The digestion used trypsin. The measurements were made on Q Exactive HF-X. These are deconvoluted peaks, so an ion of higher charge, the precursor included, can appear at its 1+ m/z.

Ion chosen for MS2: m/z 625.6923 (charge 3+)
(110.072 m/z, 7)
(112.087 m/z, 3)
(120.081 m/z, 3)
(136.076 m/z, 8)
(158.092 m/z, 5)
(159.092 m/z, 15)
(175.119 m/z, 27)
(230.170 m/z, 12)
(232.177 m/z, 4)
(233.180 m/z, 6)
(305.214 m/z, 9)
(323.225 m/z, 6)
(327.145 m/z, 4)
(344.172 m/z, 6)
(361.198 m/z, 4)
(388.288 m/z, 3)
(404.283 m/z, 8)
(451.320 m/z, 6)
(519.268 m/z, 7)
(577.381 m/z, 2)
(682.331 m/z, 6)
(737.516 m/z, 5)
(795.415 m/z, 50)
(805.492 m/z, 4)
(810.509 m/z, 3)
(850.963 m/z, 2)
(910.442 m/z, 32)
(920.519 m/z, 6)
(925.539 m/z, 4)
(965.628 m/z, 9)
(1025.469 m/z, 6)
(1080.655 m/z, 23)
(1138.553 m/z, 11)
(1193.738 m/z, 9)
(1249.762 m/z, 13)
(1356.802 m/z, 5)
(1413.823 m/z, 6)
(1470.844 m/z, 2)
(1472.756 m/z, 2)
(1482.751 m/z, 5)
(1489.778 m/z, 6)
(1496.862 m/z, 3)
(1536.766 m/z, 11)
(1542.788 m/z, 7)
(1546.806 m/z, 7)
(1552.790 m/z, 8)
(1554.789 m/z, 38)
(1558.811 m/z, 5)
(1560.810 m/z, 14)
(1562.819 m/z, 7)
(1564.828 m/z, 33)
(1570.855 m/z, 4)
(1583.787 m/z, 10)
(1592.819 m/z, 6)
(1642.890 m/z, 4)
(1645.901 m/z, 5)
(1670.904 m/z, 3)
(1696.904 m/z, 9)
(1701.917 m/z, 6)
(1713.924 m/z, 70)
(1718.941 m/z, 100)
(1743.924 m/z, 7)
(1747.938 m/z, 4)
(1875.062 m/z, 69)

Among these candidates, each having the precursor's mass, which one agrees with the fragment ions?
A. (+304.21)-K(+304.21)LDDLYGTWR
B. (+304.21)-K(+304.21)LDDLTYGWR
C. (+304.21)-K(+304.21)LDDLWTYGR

A, sequence (+304.21)-K(+304.21)LDDLYGTWR.

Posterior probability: 0.99
Peaks accounted for: Imm-R-NH3 = 112.09; Imm-Y = 136.08; y1-NH3 = 158.09; Imm-W = 159.09; y1 = 175.12; cleaved tag = 305.21; y2-NH3 = 344.17; y2 = 361.20; y4 = 519.27; y5 = 682.33; b1 = 737.52; y6 = 795.42; y7 = 910.44; b3 = 965.63; y8 = 1025.47; b4 = 1080.66; y9 = 1138.55; b5 = 1193.74; b6 = 1356.80; b7 = 1413.82; b8-H2O = 1496.86; precursor = 1875.06